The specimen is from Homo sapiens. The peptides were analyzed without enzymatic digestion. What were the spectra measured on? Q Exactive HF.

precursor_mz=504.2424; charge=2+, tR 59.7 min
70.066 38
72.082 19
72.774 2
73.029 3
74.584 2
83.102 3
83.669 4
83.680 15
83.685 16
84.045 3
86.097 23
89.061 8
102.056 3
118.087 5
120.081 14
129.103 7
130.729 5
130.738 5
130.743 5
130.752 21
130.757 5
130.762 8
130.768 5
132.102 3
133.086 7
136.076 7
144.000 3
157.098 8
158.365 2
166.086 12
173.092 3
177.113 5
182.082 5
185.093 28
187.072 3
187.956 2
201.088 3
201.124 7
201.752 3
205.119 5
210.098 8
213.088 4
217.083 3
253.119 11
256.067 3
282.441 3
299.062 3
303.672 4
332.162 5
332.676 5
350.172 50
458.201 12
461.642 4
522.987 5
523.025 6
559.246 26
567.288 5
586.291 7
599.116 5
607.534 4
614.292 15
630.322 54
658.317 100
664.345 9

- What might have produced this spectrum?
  {"REGDTVPSF": "98%"}

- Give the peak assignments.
  70.066 is immonium P, 72.082 is immonium V, 84.045 is immonium E-18, 102.056 is immonium E, 120.081 is immonium F, 157.098 is internal-PS-28, 166.086 is y1, 185.093 is internal-PS, 187.072 is internal-EG, 201.124 is internal-TV, 217.083 is internal-DT, 253.119 is y2, 332.162 is y3-18, 350.172 is y3, 458.201 is b4, 559.246 is b5, 630.322 is a6, 658.317 is b6

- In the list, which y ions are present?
  y1, y2 and y3.